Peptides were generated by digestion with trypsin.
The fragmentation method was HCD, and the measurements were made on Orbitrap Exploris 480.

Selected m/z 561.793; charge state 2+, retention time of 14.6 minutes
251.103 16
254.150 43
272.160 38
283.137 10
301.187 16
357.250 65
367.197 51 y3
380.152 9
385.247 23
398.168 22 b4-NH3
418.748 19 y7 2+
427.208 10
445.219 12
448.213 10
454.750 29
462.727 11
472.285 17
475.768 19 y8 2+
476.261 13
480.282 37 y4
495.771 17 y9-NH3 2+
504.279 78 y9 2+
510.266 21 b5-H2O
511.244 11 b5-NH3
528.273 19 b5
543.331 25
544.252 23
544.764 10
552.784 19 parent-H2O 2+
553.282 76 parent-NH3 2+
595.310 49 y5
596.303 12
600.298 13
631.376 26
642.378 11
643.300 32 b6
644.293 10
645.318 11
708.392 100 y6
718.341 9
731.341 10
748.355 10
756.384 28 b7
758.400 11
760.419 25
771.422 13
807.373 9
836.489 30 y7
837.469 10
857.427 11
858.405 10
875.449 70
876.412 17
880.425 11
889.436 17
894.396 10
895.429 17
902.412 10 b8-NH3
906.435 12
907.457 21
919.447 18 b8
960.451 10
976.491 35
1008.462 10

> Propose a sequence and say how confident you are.
DGNKLDLYGK, 99%

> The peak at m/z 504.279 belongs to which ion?
m/z 504.279 is y9 2+: the last 9 residues (GNKLDLYGK), charge 2+.

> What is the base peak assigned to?
The signal at m/z 708.392 is annotated y6: the last 6 residues (LDLYGK), charge 1+.

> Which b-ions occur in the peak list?
b5, b6, b7 and b8.

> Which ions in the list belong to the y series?
y3, y4, y5, y6, y7, y8 and y9.